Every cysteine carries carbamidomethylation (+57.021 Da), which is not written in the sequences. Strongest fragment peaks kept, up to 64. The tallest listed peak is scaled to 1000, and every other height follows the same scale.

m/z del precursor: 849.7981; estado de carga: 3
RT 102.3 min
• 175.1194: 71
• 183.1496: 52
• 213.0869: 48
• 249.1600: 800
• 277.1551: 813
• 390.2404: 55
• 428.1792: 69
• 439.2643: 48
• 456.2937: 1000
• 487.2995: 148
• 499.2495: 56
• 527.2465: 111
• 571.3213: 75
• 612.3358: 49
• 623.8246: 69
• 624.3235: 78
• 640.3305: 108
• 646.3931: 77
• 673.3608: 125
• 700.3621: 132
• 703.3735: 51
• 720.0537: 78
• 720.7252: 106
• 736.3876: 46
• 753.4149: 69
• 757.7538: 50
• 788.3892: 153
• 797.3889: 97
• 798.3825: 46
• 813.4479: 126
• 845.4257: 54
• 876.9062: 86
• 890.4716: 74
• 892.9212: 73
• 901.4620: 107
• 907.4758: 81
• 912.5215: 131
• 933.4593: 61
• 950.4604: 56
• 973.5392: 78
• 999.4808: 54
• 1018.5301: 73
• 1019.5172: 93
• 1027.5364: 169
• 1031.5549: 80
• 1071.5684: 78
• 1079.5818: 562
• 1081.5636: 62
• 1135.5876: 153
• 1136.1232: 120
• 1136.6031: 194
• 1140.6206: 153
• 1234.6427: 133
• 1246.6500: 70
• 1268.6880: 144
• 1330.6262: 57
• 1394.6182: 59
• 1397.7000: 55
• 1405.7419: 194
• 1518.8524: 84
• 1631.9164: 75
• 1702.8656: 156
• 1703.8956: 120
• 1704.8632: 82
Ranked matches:
  YLLPDTNVLLHQIDVLEDPAIR 99%
Modified residues: none
Elemental formula: C116H187N29O35
Explained intensity: 63%
Measured neutral mass: 2546.372 Da
Order not shown by the fragments: Y1-L2, N7-V8, P19-I21
Peak labels: y4 456.2937 | b2 277.1551 | a2 249.1600 | y19^2+ 1079.5818 | y12 1405.7419 | y9 1027.5364 | y10 1140.6206 | b4 487.2995 | y11 1268.6880 | y6 700.3621 | y8 912.5215 | y7 813.4479 | y20^2+ 1136.1232 | internal PDTNV 527.2465 | internal PDTNVL 640.3305 | y19^3+ 720.0537 | y17^2+ 973.5392 | y5 571.3213 | y14 1631.9164 | y1 175.1194 | internal PDTN 428.1792 | b3 390.2404 | b6 703.3735 | y20^3+ 757.7538 | y4-NH3 439.2643 | internal PD 213.0869

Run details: This one is from Homo sapiens. Experimental condition: material: cells; genotype: EGFR S1039A; extract: EGFR immunoprecipitate; method: AP-MS, Q Exactive. Ion dissociation was performed by HCD.